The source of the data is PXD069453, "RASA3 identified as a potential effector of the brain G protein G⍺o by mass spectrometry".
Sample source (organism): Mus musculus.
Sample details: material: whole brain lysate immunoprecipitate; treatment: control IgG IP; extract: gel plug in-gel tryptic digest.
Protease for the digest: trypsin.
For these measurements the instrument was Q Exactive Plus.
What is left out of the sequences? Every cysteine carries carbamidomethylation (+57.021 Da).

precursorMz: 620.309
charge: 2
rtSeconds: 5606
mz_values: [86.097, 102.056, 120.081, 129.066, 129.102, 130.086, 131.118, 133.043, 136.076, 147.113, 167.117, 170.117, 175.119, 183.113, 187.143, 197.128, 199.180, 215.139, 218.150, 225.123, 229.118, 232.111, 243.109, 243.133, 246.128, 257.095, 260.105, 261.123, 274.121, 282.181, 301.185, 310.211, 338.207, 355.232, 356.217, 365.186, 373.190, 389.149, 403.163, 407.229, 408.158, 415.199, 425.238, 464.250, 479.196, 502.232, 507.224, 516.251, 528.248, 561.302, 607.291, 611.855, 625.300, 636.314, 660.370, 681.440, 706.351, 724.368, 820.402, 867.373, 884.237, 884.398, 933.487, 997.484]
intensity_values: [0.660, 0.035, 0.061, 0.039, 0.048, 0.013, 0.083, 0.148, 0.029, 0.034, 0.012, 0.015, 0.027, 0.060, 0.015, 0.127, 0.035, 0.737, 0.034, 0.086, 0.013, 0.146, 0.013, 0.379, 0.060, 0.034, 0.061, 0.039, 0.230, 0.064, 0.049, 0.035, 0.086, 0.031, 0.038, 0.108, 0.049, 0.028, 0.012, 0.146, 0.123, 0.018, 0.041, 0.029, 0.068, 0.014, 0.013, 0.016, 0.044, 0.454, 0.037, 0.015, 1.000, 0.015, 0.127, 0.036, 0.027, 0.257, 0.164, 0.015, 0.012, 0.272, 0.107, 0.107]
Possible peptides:
* EIICVPYM[Oxidation]AK 50%
* ELICVPYM[Oxidation]AK 50%
The sequence fits with Ile and with Leu.
Observed mass: 1238.603 Da
Matched peaks, taking the likeliest candidate: 86.10 Imm-L/I, 102.06 a1, 129.10 y1-H2O, 130.09 y1-NH3, 133.04 Imm-C(cam), 136.08 Imm-Y, 147.11 y1, 197.13 internal VP, 215.14 a2, 218.15 y2, 225.12 b2-H2O, 232.11 internal CV-CO, 243.13 b2, 246.13 internal IC-CO, 260.11 internal CV, 261.12 internal PY, 274.12 internal IC, 301.19 y3-CH4SO, 338.21 b3-H2O, 356.22 b3, 365.19 y3, 373.19 internal ICV, 408.16 internal PYM[Oxidation], 464.25 y4-CH4SO, 479.20 internal PYM[Oxidation]A, 507.22 internal VPYM[Oxidation], 516.25 b4, 528.25 y4, 561.30 y5-CH4SO, 625.30 y5, 660.37 y6-CH4SO, 724.37 y6, 820.40 y7-CH4SO, 867.37 y7-NH3, 884.40 y7, 933.49 y8-CH4SO, 997.48 y8